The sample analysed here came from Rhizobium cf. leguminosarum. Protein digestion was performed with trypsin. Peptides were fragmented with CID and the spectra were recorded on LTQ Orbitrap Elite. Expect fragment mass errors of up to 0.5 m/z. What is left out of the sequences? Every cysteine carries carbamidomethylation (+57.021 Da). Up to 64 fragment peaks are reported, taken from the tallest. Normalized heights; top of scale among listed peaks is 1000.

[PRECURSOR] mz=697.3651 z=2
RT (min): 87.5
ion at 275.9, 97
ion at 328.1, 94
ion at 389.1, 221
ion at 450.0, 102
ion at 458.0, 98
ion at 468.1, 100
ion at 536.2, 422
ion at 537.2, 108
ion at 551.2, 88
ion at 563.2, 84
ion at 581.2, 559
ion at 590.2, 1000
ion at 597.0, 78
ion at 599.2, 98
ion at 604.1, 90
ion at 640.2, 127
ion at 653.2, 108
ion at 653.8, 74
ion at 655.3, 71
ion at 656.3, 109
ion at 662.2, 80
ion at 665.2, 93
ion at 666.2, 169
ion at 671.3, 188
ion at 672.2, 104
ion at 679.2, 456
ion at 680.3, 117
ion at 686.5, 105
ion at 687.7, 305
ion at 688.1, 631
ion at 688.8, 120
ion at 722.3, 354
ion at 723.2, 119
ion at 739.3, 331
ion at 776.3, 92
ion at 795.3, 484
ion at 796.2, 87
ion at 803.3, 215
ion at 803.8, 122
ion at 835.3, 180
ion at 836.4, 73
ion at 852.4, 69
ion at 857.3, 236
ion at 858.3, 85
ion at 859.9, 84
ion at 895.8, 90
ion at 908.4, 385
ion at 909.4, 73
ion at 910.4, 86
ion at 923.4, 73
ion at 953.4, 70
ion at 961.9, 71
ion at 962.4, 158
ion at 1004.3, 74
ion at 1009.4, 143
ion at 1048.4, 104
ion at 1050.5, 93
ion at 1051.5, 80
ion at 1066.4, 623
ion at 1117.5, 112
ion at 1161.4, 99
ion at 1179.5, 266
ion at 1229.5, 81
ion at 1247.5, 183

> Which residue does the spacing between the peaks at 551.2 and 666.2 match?
The spacing of 115.0 matches aspartate (D), whose residue mass is 115.0.

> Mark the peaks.
- y4, 450.0
- y5 +T, 551.2
- y6 +D, 666.2
- y7 +E, 795.3
- y8 +I, 908.4
- y9 +T, 1009.4
- y10 +G, 1066.4
- y11 +I, 1179.5
- y11 2+, 590.2
- b3 +TLI, 328.1
- b6 +GTI, 599.2
- b12, 1247.5
- y10-H2O, 1048.4
- b5-H2O, 468.1
- b12-H2O, 1229.5
- b6-H2O or y11-H2O 2+, 581.2
- prec-H2O 2+, 688.1
- y7 13C, 796.2
- y8 13C, 909.4

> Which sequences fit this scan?
TLIGTIEDTM[+15.9949]GVK
Confidence: very high, 99%
Competing matches: none in contention

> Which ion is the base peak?
mz=590.2; ion=y11 2+; description=the last 11 residues (IGTIEDTMGVK), charge 2+